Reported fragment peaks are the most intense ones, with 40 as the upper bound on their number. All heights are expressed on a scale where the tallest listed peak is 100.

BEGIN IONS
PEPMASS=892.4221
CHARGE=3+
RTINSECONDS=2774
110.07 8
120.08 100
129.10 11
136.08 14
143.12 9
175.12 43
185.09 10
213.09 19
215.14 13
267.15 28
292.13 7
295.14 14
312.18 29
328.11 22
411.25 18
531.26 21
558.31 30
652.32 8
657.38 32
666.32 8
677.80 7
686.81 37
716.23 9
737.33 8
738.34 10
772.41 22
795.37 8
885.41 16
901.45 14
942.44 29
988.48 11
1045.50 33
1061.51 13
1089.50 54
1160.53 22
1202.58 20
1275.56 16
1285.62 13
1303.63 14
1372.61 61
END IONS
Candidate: unknown
Neutral mass: 2674.244 Da

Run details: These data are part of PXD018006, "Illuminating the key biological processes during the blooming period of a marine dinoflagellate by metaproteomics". Species: Prorocentrum donghaiense. Recorded for this sample: material: cells (field phytoplankton); setting: coastal sea, dinoflagellate bloom area; extract: tryptic peptides, high-pH reversed-phase fraction. Cleavage enzyme: trypsin. MS/MS on Q Exactive HF, fragmentation by HCD.